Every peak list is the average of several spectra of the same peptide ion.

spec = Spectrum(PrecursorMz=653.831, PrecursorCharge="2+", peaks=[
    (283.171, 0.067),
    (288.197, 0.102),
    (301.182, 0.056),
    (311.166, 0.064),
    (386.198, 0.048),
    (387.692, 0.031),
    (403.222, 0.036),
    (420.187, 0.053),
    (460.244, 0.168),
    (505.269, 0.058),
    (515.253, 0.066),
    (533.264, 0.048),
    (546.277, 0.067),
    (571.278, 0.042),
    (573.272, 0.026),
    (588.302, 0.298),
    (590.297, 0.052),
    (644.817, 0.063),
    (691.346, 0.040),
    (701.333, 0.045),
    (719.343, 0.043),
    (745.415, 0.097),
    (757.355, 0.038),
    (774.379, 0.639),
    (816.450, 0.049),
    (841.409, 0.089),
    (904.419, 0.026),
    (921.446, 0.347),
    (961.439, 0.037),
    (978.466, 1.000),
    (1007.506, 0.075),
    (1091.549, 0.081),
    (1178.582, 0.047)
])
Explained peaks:
| m/z | ion |
|---|---|
| 288.197 | y(2) +IR |
| 403.222 | y(3) +D |
| 460.244 | y(4) +G |
| 588.302 | y(5) +Q |
| 774.379 | y(6) +W |
| 387.692 | y(6)++ |
| 921.446 | y(7) +F |
| 978.466 | y(8) +G |
| 1091.549 | y(9) +I |
| 546.277 | y(9)++ |
| 1178.582 | y(10) +S |
| 386.198 | b(5) |
| 533.264 | b(6) +F |
| 719.343 | b(7) +W |
| 904.419 | b(9) +QG |
| 571.278 | y(5)-NH3 |
| 757.355 | y(6)-NH3 |
| 961.439 | y(8)-NH3 |
| 311.166 | b(4)-H2O |
| 515.253 | b(6)-H2O |
| 701.333 | b(7)-H2O |
| 505.269 | a(6) |
| 691.346 | a(7) |
| 644.817 | p-H2O++ |
Sequences that fit:
1. GASIGFWQGDIR (0.99)
Modifications: none; Matched intensity: 86%; Order taken from the database: G1-A2, I11-R12

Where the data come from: The sample was taken from Zea mays. Precursor fragmentation: CID.